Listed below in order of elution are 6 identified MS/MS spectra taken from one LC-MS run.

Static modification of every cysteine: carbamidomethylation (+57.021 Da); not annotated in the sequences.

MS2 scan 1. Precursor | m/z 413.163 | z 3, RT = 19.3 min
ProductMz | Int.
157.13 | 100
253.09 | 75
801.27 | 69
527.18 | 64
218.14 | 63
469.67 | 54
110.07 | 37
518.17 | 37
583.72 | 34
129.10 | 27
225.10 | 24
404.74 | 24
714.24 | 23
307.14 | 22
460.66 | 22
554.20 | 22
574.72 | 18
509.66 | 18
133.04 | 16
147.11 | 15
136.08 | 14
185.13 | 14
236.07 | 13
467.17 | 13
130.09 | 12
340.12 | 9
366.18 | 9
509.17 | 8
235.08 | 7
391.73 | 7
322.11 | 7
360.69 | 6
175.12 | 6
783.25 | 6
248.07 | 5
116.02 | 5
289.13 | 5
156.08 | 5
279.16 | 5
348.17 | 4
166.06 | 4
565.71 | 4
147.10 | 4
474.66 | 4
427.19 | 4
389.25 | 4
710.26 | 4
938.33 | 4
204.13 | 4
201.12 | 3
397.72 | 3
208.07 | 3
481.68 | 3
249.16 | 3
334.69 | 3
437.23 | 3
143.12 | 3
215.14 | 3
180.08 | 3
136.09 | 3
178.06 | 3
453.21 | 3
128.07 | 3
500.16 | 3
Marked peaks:
* 147.11 = y1 +K
* 307.14 = y2 +C
* 467.17 = y3 +C
* 554.20 = y4 +S
* 714.24 = y5 +C
* 801.27 = y6 +S
* 938.33 = y7 +H
* 469.67 = y7(2+)
* 527.18 = y8(2+) +D
* 583.72 = y9(2+) +L
* 185.13 = b2 +AL
* 129.10 = y1-18
* 130.09 = y1-17
* 289.13 = y2-18
* 783.25 = y6-18
* 460.66 = y7-18(2+)
* 518.17 = y8-18(2+)
* 574.72 = y9-18(2+)
* 157.13 = a2
* 225.10 = int. HS
* 248.07 = int. SC
* 253.09 = int. DH
* 322.11 = int. DHS-18
* 340.12 = int. DHS
* 366.18 = int. LDH
* 500.16 = int. DHSC
* 110.07 = imm. H
* 133.04 = imm. C(cam)
Proposed sequence: ALDHSCSCCK - almost certain
Share of listed intensity explained: 74%
Backbone bonds with an ion: 9 of 9

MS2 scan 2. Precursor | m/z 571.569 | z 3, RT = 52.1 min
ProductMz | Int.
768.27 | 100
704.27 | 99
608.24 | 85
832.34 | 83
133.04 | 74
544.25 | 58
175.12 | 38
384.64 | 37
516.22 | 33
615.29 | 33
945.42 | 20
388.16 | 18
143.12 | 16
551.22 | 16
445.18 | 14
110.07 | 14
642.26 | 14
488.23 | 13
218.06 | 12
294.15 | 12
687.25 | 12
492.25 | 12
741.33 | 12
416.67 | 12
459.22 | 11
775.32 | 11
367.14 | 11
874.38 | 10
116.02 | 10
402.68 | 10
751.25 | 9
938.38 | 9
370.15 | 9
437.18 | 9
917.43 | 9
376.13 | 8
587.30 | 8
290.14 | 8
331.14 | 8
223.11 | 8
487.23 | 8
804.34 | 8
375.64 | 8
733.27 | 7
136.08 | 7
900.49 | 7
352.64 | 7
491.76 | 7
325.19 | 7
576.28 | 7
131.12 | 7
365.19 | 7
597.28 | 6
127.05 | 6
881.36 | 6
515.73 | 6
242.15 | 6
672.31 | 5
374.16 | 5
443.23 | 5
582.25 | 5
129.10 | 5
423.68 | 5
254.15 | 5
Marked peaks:
* 175.12 = y1 +R
* 290.14 = y2 +D
* 437.18 = y3 +M[Oxidation]
* 551.22 = y4 +N
* 608.24 = y5 +G
* 768.27 = y6 +C
* 384.64 = y6(2+)
* 881.36 = y7 +L
* 938.38 = y8 +G
* 388.16 = b3 +SYH
* 445.18 = b4 +G
* 516.22 = b5 +A
* 615.29 = b6 +V
* 775.32 = b7 +C
* 832.34 = b8 +G
* 416.67 = b8(2+)
* 945.42 = b9 +L
* 487.23 = y4-64
* 544.25 = y5-64
* 704.27 = y6-64
* 751.25 = y6-17
* 352.64 = y6-64(2+)
* 375.64 = y6-18(2+)
* 376.13 = y6-17(2+)
* 874.38 = y8-64
* 370.15 = b3-18
* 597.28 = b6-18
* 223.11 = a2
* 488.23 = a5
* 587.30 = a6
* 804.34 = a8
* 917.43 = a9
* 218.06 = int. CG
* 331.14 = int. AVC
* 365.19 = int. HGAV
* 110.07 = imm. H
* 133.04 = imm. C(cam)
* 136.08 = imm. Y
Proposed sequence: SYHGAVCGLCGNM[Oxidation]DR - almost certain
Share of listed intensity explained: 81%
Backbone bonds with an ion: 12 of 14

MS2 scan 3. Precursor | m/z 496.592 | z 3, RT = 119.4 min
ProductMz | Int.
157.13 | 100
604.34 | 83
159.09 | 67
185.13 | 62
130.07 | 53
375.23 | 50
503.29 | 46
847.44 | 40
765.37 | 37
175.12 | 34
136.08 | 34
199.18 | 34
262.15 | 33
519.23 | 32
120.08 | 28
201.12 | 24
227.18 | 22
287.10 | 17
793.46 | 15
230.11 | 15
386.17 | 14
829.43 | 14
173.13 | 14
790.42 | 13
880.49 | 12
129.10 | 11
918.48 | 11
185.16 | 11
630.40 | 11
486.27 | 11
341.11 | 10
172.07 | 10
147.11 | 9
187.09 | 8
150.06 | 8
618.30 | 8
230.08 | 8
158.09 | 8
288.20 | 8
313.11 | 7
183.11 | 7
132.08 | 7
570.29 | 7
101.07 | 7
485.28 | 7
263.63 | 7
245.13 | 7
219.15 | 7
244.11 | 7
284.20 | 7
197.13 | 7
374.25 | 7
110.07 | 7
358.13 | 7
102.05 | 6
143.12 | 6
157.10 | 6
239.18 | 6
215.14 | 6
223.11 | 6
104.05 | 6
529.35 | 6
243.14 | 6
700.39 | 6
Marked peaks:
* 175.12 = y1 +R
* 262.15 = y2 +S
* 375.23 = y3 +I
* 503.29 = y4 +Q
* 604.34 = y5 +T
* 790.42 = y6 +W
* 847.44 = y7 +G
* 918.48 = y8 +A
* 185.13 = b2 +AL
* 284.20 = b3 +V
* 570.29 = b6 +GND
* 158.09 = y1-17
* 245.13 = y2-17
* 485.28 = y4-18
* 486.27 = y4-17
* 243.14 = y4-18(2+)
* 829.43 = y7-18
* 157.13 = a2
* 129.10 = int. VG-28
* 157.10 = int. VG
* 172.07 = int. GN
* 173.13 = int. IS-28
* 183.11 = int. IS-18
* 201.12 = int. IS
* 230.08 = int. ND
* 230.11 = int. TQ
* 287.10 = int. GND
* 358.13 = int. GNDA
* 386.17 = int. VGND
* 101.07 = imm. Q
* 159.09 = imm. W
Proposed sequence: ALVGNDAGWTQISR - almost certain
Share of listed intensity explained: 63%
Backbone bonds with an ion: 10 of 13

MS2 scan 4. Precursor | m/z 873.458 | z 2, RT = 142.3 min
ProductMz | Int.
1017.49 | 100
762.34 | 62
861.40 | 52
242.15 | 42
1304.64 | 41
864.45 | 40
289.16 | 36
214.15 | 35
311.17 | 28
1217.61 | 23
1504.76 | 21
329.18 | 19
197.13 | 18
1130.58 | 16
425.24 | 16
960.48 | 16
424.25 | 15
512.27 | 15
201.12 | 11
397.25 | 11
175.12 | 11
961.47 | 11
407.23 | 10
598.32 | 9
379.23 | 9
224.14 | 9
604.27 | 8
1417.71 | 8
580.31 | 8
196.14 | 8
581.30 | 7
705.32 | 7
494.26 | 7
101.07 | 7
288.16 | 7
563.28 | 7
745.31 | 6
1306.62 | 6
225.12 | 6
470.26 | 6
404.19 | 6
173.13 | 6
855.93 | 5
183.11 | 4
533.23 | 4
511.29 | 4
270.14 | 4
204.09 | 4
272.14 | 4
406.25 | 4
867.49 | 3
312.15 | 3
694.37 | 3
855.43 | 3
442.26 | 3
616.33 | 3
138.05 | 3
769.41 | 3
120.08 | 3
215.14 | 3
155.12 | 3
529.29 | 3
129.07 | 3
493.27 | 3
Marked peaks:
* 175.12 = y1 +R
* 289.16 = y2 +N
* 404.19 = y3 +D
* 533.23 = y4 +E
* 604.27 = y5 +A
* 705.32 = y6 +T
* 762.34 = y7 +G
* 861.40 = y8 +V
* 960.48 = y9 +V
* 1017.49 = y10 +G
* 1130.58 = y11 +I
* 1217.61 = y12 +S
* 1304.64 = y13 +S
* 1417.71 = y14 +I
* 1504.76 = y15 +S
* 242.15 = b2 +QL
* 329.18 = b3 +S
* 442.26 = b4 +I
* 616.33 = b6 +SS
* 272.14 = y2-17
* 745.31 = y7-17
* 224.14 = b2-18
* 225.12 = b2-17
* 311.17 = b3-18
* 312.15 = b3-17
* 424.25 = b4-18
* 425.24 = b4-17
* 511.29 = b5-18
* 512.27 = b5-17
* 598.32 = b6-18
* 769.41 = b8-17
* 867.49 = b9-18
* 101.07 = a1
* 214.15 = a2
* 864.45 = prec-18(2+)
* 173.13 = int. LS-28
* 183.11 = int. LS-18
* 201.12 = int. LS
* 270.14 = int. SIS-18
* 288.16 = int. SIS
Proposed sequence: QLSISSIGVVGTAEDNR - almost certain
Share of listed intensity explained: 83%
Backbone bonds with an ion: 15 of 16

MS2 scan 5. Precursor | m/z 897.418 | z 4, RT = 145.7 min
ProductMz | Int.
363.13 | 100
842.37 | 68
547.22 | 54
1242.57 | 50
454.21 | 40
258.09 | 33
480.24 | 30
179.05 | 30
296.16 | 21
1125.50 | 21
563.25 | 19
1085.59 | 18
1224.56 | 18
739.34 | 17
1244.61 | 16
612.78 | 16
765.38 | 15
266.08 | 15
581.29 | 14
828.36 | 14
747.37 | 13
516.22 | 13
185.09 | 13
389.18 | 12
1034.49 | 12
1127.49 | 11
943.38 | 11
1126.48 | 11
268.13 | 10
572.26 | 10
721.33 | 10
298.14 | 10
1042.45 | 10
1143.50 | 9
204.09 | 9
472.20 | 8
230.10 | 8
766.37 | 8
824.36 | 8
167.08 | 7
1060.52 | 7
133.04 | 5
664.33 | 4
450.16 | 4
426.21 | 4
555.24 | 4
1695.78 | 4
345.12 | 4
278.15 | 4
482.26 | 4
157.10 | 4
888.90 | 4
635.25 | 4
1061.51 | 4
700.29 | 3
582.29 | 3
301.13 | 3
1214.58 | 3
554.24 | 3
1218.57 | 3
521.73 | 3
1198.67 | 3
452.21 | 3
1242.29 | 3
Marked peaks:
* 179.05 = y1 +C
* 266.08 = y2 +S
* 363.13 = y3 +P
* 450.16 = y4 +S
* 547.22 = y5 +P
* 842.37 = y8 +PPT
* 1127.49 = y11 +PST
* 301.13 = b2 +HY
* 516.22 = b4 +TN
* 700.29 = b6 +PS
* 828.36 = b7 +Q
* 943.38 = b8 +D
* 472.20 = b8(2+)
* 1042.45 = b9 +V
* 521.73 = b9(2+)
* 1143.50 = b10 +T
* 572.26 = b10(2+)
* 1242.57 = b11 +V
* 1695.78 = b15
* 345.12 = y3-18
* 824.36 = y8-18
* 298.14 = b5-18(2+)
* 1125.50 = b10-18
* 1126.48 = b10-17
* 563.25 = b10-18(2+)
* 1224.56 = b11-18
* 612.78 = b11-18(2+)
* 1214.58 = a11
* 157.10 = int. PS-28
* 167.08 = int. PS-18
* 185.09 = int. PS
* 230.10 = int. PC-28
* 258.09 = int. PC
* 278.15 = int. TPP-18
* 296.16 = int. TPP
* 454.21 = int. VPCP
* 480.24 = int. PSTPP
* 482.26 = int. PVPST
* 581.29 = int. PSTPPT
* 133.04 = imm. C(cam)
Proposed sequence: HYTNPSQDVTVPCPVPSTPPTPSPSTPPTPSPSC - highly likely
Share of listed intensity explained: 79%
Backbone bonds with an ion: 16 of 33

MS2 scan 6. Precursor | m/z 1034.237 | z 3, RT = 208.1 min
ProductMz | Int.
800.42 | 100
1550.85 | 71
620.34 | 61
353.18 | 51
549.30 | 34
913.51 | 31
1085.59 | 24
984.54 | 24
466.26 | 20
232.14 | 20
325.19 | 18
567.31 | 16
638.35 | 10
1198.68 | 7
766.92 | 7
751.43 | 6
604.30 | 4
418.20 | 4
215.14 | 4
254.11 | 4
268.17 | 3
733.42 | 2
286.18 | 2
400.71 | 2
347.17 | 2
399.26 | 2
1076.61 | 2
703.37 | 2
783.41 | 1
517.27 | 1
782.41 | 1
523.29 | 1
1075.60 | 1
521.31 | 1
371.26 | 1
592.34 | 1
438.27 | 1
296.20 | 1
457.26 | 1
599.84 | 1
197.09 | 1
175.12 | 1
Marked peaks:
* 175.12 = y1 +R
* 232.14 = y2 +G
* 347.17 = y3 +D
* 418.20 = y4 +A
* 517.27 = y5 +V
* 604.30 = y6 +S
* 703.37 = y7 +V
* 800.42 = y8 +P
* 400.71 = y8(2+)
* 913.51 = y9 +L
* 457.26 = y9(2+)
* 984.54 = y10 +A
* 1085.59 = y11 +T
* 1198.68 = y12 +L
* 599.84 = y12(2+)
* 782.41 = y8-18
* 1550.85 = y16-17
* 254.11 = b2-17
* 215.14 = int. LT
* 268.17 = int. LTA-18
* 286.18 = int. LTA
* 399.26 = int. LTAL
Proposed sequence: [Carbamyl]-NISIHKDEIGKVRVNGVLTALPVSVADGR - highly likely
Share of listed intensity explained: 57%
Backbone bonds with an ion: 12 of 28

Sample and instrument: The origin of the sample is Homo sapiens. Conditions of this sample: material: colorectal tissue, microdissected cells (FFPE); clinical group: normal mucosa. The technique used to fragment the peptides was HCD.